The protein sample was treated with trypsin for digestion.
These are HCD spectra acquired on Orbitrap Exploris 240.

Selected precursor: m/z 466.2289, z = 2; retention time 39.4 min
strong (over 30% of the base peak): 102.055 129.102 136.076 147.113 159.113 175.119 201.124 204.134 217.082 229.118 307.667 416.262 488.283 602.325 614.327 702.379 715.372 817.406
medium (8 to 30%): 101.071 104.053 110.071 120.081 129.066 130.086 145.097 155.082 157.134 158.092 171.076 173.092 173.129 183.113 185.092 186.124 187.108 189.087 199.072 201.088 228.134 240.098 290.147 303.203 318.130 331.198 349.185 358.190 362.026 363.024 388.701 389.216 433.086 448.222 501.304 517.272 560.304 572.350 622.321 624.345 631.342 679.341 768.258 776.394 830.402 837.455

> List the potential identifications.
  TDTPNIDR (confidence 99%)

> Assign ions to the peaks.
| m/z | ion |
|---|---|
| 158.092 | y1-NH3 |
| 175.119 | y1 |
| 189.087 | a2 |
| 199.072 | b2-H2O |
| 217.082 | b2 |
| 290.147 | y2 |
| 307.667 | y5²⁺ |
| 318.130 | b3 |
| 349.185 | y6-H2O²⁺ |
| 358.190 | y6²⁺ |
| 517.272 | y4 |
| 614.327 | y5 |
| 715.372 | y6 |
| 830.402 | y7 |

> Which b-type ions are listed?
b2 and b3.

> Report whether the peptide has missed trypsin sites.
No site was missed.